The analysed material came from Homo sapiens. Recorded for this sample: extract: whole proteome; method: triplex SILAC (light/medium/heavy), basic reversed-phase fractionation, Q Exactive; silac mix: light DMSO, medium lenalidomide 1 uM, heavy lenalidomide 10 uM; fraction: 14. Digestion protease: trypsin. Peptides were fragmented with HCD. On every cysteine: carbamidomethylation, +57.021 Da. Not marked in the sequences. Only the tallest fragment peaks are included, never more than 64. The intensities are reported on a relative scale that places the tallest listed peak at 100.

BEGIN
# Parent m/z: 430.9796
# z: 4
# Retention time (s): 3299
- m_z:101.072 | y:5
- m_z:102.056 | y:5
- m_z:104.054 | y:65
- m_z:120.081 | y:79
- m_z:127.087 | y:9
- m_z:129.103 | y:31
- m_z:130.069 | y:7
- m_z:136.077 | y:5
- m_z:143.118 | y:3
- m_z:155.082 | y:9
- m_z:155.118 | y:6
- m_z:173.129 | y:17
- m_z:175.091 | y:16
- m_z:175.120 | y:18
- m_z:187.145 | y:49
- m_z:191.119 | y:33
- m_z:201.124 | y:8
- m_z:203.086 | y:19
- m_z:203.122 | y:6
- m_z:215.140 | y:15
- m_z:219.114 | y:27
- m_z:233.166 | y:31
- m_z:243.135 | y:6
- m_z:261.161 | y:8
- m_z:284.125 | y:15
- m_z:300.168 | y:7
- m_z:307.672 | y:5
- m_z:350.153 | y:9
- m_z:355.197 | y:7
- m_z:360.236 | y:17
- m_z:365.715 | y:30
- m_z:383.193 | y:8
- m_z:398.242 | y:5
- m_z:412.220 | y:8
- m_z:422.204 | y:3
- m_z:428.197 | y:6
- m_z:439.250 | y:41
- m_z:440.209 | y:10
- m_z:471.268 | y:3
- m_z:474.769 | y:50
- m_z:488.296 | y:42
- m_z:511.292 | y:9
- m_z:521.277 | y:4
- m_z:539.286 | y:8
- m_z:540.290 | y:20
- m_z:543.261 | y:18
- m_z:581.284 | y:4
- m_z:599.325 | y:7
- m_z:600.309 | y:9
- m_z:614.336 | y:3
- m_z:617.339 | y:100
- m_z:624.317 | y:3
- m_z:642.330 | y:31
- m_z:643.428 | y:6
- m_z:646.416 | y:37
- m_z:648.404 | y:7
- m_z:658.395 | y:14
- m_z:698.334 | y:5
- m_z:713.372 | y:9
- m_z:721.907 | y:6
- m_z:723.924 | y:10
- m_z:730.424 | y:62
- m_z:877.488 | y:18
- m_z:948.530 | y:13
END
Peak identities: y1 +R (175.120); y3 +GK (360.236); y4 +Q (488.296); y5 +E (617.339); y6 +I (730.424); y6 2+ (365.715); y7 +F (877.488); y7 2+ (439.250); y8 +A (948.530); y8 2+ (474.769); y9 2+ +M (540.290); b5 (543.261); b6 +V (642.330); y4-NH3 (471.268); y5-H2O (599.325); y5-NH3 (600.309); y5-H2O 2+ (300.168); b6-H2O (624.317); a6 (614.336); int(GP-CO) (127.087); int(GP) (155.082); int(MA-CO) (175.091); int(AF-CO) (191.119); int(MA) (203.086); int(IE-CO) (215.140); int(AF) (219.114); int(FI-CO) (233.166); int(IE) (243.135); int(FI) (261.161); int(GPE) (284.125); int(MAF) (350.153); int(GPEV) (383.193); int(KGPE) (412.220); immonium Q (101.072); immonium E (102.056); immonium M (104.054); immonium F (120.081)
Match: MKGPEVMAFIEQGKR
Confidence in the match: 99%
Modified residues: none
Monoisotopic mass: 1719.8800 Da
Intensity explained: 75%
Bond coverage: 9 of 14
Source protein: Tyrosine-protein kinase ZAP-70 (ZAP70, P43403)
Protein positions: 543-557
Organism: Homo sapiens
Measured neutral mass: 1719.889 Da